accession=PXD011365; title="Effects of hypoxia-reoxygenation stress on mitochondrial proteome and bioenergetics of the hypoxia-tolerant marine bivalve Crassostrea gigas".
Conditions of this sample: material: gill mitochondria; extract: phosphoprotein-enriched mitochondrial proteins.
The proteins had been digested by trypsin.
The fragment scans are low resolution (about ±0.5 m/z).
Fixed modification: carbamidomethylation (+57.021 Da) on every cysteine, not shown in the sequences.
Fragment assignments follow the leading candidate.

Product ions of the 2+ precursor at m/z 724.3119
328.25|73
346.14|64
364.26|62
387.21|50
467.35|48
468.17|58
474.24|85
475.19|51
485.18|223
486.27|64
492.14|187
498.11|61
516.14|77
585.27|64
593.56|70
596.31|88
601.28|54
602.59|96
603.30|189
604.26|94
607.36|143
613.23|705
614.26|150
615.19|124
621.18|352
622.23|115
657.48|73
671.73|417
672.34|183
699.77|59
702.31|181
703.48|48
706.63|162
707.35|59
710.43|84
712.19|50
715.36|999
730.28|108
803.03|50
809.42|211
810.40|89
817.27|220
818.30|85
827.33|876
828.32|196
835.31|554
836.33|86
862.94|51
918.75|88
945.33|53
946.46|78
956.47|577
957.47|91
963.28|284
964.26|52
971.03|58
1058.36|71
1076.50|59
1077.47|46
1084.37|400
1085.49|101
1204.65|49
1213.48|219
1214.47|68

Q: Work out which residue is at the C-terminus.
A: Serine (S).

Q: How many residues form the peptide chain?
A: It has 13 residues.

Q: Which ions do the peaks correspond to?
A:
346.14 y3-H2O
468.17 b5-NH3
485.18 b5
486.27 b5 13C
492.14 y4
585.27 a6
596.31 b6-NH3
613.23 b6
614.26 b6 13C
621.18 y5
622.23 y5 13C
702.31 y6-H2O
703.48 y6-H2O 13C
715.36 p-H2O++
809.42 b8-H2O
810.40 b8-H2O 13C
817.27 y7-H2O
827.33 b8
828.32 b8 13C
835.31 y7
836.33 y7 13C
945.33 y8-H2O
956.47 b9
957.47 b9 13C
963.28 y8
964.26 y8 13C
1058.36 y9-H2O
1076.50 y9
1077.47 y9 13C
1084.37 b10
1085.49 b10 13C
1213.48 b11
1214.47 b11 13C

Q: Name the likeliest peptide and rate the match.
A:
#1 GGEQLQDVEQEES	firm, 99%

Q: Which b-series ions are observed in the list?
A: b5, b6, b8, b9, b10 and b11.

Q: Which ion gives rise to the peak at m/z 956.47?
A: m/z 956.47 = b9; the first 9 residues (GGEQLQDVE), charge 1+.

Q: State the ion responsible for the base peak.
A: m/z 715.36 represents p-H2O++, namely the whole peptide after loss of water.